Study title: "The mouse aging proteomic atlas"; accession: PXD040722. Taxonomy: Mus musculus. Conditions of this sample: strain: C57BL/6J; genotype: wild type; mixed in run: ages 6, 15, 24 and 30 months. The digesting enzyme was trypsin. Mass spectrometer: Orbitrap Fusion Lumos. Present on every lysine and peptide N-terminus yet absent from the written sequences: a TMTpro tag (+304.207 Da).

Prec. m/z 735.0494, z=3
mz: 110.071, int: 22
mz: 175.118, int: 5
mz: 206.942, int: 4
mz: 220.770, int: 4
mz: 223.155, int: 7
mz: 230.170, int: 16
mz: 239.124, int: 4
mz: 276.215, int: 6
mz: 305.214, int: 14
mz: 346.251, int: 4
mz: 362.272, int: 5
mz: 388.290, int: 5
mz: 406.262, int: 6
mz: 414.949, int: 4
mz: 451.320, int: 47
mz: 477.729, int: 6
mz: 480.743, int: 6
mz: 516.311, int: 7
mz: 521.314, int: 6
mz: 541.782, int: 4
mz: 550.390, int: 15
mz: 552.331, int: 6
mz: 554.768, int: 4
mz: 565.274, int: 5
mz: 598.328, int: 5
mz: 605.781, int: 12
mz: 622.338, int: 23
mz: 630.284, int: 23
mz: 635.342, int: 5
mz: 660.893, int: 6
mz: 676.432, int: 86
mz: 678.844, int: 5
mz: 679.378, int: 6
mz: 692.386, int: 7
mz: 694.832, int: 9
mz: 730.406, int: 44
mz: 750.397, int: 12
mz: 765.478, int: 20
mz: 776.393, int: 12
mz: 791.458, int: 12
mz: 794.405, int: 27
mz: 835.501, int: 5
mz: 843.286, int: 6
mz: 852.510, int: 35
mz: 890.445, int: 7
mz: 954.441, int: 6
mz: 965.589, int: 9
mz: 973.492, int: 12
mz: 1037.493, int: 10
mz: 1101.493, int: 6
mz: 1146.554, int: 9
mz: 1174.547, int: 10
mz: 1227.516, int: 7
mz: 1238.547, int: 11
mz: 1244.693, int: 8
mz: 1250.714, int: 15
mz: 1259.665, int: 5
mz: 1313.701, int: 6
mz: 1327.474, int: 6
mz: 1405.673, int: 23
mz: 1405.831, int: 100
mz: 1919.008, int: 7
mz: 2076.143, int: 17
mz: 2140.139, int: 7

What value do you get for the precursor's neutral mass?
2202.126 Da [(m/z − 1.00728) × 3].

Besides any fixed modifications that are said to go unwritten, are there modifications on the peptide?
Yes, it is modified: oxidation on M5 and oxidation on M7.

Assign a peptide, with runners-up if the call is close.
#1 TTDQM[+15.9949]GM[+15.9949]HISSQVK, probability 99%

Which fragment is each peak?
* 110.071 = imm. H
* 305.214 = whole tag
* 406.262 = b1
* 451.320 = y1
* 550.390 = y2
* 622.338 = b3
* 750.397 = b4
* 765.478 = y4
* 852.510 = y5
* 890.445 = y13-H2O^2
* 954.441 = b6
* 965.589 = y6
* 1037.493 = b7-CH4SO
* 1101.493 = b7
* 1174.547 = b8-CH4SO
* 1238.547 = b8